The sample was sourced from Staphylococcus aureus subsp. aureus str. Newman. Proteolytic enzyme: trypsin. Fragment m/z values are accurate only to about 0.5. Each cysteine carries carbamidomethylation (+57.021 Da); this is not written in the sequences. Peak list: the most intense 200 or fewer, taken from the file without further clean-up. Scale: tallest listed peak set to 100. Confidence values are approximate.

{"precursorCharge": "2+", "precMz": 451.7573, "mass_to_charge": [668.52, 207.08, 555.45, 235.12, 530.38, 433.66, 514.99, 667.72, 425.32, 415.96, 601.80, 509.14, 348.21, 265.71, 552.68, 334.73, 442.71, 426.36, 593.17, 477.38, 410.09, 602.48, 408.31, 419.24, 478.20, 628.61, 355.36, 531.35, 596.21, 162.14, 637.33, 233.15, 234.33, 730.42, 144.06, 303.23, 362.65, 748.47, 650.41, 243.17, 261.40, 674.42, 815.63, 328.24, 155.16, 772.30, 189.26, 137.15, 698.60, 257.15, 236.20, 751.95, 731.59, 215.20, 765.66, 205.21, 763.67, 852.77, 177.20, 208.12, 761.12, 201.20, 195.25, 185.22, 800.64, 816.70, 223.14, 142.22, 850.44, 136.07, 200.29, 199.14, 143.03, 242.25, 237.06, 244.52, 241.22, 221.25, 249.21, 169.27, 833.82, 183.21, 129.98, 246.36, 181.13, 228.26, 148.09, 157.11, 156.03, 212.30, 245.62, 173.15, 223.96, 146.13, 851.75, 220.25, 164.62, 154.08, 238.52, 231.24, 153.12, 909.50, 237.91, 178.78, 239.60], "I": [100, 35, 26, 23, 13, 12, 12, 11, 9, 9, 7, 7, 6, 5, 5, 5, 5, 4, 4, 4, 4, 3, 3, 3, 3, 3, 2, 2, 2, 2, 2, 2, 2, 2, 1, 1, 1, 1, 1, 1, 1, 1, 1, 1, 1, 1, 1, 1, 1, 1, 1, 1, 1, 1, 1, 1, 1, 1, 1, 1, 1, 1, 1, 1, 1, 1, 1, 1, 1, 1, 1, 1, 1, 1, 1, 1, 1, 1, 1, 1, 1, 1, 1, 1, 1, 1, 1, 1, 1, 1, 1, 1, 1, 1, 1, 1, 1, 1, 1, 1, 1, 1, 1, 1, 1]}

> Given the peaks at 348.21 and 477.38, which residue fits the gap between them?
The step is 129.17; glutamate (E) has residue mass 129.04 and matches it.

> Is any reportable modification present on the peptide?
Yes. Reportable: a heavy SILAC label on K8.

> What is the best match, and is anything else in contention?
SFIEASLK(+8.01)
Reliability: 99%

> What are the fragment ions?
207.08 (a2), 235.12 (b2), 334.73 (y6^2), 348.21 (b3), 355.36 (y3), 477.38 (b4), 530.38 (b5-H2O), 531.35 (b5-H2O M+1), 555.45 (y5), 668.52 (y6)

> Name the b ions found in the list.
b2, b3 and b4.